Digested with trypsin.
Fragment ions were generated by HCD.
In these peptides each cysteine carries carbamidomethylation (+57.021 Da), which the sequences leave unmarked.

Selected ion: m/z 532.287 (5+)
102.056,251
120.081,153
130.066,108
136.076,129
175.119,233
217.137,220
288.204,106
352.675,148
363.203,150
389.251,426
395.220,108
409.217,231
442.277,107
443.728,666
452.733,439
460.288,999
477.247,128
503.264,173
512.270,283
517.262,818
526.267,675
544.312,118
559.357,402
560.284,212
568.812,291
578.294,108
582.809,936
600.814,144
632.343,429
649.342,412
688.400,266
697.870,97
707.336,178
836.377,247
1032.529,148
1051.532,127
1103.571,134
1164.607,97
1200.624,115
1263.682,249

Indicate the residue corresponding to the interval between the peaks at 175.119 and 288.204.
The peaks are 113.085 apart, matching leucine or isoleucine (L/I) with residue mass 113.084.

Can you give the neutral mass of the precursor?
The m/z less the proton mass (1.00728), all multiplied by 5, is 2656.399 Da.

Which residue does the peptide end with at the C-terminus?
Residue: arginine (R).

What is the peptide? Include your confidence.
* RHLHCISFLVPPPAGGTEEVATIR (near certain, 99%)

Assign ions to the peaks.
460.288  y4
582.809  b9++
517.262  b8-H2O++
526.267  b8++
443.728  b7-H2O++
452.733  b7++
632.343  b10++
389.251  y3
649.342  y13++
559.357  y5
688.400  y6
102.056  E immonium
1263.682  b10
175.119  y1
409.217  b6++
120.081  F immonium
363.203  int. PPPA
1032.529  y10
352.675  b5++
600.814  y12++
1103.571  y11
477.247  int. PPPAGG
1051.532  b8
544.312  b4
1200.624  y12
442.277  y4-H2O
288.204  y2
697.870  y14++
1164.607  b9

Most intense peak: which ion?
m/z 460.288 is labelled y4, which refers to the last 4 residues (ATIR), charge 1+.

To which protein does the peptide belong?
Alpha-2-macroglobulin-like protein 1 (A2ML1, A8K2U0), residues 74 to 97.